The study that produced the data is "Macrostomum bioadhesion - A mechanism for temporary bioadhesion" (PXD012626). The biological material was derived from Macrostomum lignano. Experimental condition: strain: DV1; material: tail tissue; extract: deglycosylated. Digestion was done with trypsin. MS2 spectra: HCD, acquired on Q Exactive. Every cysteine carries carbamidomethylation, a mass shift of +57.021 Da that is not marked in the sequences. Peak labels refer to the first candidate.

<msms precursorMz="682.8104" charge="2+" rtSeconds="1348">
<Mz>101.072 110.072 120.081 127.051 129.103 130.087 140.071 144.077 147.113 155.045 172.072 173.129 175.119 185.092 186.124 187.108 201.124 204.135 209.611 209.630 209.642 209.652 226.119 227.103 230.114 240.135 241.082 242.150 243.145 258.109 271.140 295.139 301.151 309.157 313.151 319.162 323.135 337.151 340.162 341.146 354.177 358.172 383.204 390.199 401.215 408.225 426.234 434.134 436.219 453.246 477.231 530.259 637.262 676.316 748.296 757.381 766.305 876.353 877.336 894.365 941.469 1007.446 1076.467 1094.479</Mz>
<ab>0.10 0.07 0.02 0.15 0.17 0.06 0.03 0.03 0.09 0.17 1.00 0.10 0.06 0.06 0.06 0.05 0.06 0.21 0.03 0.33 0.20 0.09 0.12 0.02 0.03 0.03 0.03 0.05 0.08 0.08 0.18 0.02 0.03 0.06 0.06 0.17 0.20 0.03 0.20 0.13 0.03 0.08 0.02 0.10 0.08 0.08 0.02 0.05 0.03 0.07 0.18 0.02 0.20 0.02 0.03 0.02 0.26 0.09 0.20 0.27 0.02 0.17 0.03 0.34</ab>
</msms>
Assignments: Q immonium (101.072) | y1-H2O+ (129.103) | y1-NH3+ (130.087) | a2+ (144.077) | y1+ (147.113) | b2-NH3+ (155.045) | b2+ (172.072) | internal SI-CO (173.129) | y2-H2O+ (186.124) | y2-NH3+ (187.108) | internal SI (201.124) | y2+ (204.135) | internal QE-CO (230.114) | internal IQ (242.150) | a3+ (243.145) | internal QE (258.109) | b3+ (271.140) | y3-H2O+ (301.151) | y3+ (319.162) | b4-H2O+ (340.162) | b4-NH3+ (341.146) | b4+ (358.172) | y4+ (390.199) | internal CSAD (434.134) | b5-H2O+ (453.246) | y5+ (477.231) | y6+ (637.262) | y7-H2O+ (748.296) | y7+ (766.305) | y8-H2O+ (876.353) | y8-NH3+ (877.336) | y8+ (894.365) | y9+ (1007.446) | y10-H2O+ (1076.467) | y10+ (1094.479)
Peptide candidates:
1. GNVSIQECSADGK [99%]
PTMs: only the fixed ones
Share of listed intensity explained: 72%
Precursor neutral mass: 1363.606 Da
Residues whose order the peaks leave open: G1-N2